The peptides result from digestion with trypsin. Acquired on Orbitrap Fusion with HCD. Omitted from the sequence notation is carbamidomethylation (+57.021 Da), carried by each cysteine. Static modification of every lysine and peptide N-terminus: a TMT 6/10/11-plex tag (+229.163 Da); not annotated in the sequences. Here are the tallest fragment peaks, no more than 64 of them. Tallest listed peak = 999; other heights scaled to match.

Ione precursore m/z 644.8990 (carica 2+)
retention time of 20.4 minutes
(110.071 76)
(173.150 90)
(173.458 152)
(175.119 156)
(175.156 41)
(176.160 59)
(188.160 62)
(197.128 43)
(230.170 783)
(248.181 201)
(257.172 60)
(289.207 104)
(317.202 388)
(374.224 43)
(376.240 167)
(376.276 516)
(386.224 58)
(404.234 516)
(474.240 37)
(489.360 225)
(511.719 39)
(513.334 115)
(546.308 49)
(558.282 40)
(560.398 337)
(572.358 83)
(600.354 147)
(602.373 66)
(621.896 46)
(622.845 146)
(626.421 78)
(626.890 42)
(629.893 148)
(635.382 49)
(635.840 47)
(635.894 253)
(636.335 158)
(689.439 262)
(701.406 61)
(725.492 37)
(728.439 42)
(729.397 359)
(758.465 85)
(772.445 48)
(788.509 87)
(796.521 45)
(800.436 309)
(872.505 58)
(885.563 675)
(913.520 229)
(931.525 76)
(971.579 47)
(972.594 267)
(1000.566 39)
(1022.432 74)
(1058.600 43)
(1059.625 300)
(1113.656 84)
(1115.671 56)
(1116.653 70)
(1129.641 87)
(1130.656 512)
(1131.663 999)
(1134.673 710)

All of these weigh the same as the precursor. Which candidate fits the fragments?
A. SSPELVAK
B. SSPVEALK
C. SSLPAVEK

B = SSPVEALK.

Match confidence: confident, 99%
Assignments:
y1 +K: 376.28
y2 +L: 489.36
y3 +A: 560.40
y4 +E: 689.44
y5 +V: 788.51
y6 +P: 885.56
y7 +S: 972.59
b1 +S: 317.20
b2 +S: 404.23
b4 +PV: 600.35
b5 +E: 729.40
b6 +A: 800.44
b7 +L: 913.52
b2-H2O: 386.22
a1: 289.21
a2: 376.24
a4: 572.36
a5: 701.41
a6: 772.45
precursor-H2O++: 635.89
int. PV: 197.13
tag ion: 230.17